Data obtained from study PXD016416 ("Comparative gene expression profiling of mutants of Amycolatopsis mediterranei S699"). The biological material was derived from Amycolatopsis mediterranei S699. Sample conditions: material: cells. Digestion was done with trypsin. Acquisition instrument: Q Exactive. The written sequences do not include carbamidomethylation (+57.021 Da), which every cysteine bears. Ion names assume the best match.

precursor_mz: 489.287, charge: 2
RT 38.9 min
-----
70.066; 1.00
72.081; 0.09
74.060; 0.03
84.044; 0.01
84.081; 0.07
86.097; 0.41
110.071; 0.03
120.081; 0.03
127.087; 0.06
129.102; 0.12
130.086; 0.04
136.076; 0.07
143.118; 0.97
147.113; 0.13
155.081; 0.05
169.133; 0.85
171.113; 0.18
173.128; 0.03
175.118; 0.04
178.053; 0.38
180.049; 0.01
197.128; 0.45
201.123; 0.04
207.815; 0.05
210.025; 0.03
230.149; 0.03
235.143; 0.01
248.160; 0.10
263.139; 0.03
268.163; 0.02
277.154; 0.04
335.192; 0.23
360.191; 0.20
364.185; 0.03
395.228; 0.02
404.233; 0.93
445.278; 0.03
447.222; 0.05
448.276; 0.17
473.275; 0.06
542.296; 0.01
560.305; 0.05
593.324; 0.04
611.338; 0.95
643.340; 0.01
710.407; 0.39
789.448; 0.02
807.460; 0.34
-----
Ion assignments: 70.066: immonium P, 143.118: a2, 611.338: y5, 404.233: y7++, 169.133: int. PV-CO, 197.128: int. PV, 86.097: immonium L/I, 710.407: y6, 807.460: y7, 335.192: y3, 360.191: int. PVY, 171.113: b2, 448.276: y4, 147.113: y1, 129.102: y1-H2O, 248.160: y2, 72.081: immonium V, 84.081: immonium K-NH3, 136.076: immonium Y, 473.275: int. LPVY, 560.305: int. PVYLS, 130.086: y1-NH3, 277.154: int. YL, 593.324: y5-H2O, 201.123: int. LS, 173.128: int. LS-CO, 74.060: immonium T, 230.149: y2-H2O, 364.185: int. YLS, 263.139: int. VY, 395.228: y7-H2O++, 789.448: y7-H2O, 268.163: b3, 235.143: int. VY-CO
Potential peptides:
  GLPVYLSTK: 0.99
Molecular formula: C46H76N10O13; Theoretical neutral mass: 976.5593 Da; Backbone bonds with an ion: 7 of 8; From protein: Isocitrate dehydrogenase [NADP] (RAM_04255, A0A9R0U699); Observed mass: 976.559 Da